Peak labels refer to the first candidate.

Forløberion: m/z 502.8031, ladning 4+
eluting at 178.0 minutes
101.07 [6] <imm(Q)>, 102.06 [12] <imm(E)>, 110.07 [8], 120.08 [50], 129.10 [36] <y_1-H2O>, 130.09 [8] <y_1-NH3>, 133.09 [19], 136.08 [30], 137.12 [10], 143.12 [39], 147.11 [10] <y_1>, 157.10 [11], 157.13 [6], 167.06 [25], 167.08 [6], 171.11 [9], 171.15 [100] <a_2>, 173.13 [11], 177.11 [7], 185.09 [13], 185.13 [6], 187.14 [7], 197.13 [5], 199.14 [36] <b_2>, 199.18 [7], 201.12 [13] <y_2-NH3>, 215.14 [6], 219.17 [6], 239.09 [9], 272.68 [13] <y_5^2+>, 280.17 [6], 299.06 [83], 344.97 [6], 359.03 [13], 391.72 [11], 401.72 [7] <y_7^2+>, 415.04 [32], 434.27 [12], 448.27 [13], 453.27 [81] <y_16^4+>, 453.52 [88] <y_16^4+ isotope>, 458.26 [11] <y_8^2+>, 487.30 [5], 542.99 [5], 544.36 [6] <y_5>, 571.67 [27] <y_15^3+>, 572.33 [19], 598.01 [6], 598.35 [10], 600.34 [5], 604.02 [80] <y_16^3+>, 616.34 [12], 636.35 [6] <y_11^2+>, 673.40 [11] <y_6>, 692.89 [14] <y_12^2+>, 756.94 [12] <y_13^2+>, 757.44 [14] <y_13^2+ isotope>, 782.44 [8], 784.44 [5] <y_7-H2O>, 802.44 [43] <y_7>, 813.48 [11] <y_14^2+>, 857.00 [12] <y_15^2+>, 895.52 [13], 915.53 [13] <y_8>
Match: VVPSLKLQDLIEEIRGAK - high, 99%
Modified residues: none
Formula: C90H158N24O27
Calculated mass: 2007.1728 Da
Organism: Homo sapiens
Neutral mass: 2007.183 Da

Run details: Species of origin: Homo sapiens. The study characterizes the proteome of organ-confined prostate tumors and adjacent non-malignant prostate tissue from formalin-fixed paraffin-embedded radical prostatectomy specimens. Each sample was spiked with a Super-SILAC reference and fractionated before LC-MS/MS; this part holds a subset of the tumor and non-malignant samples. Digested with trypsin. The method of fragmentation was HCD.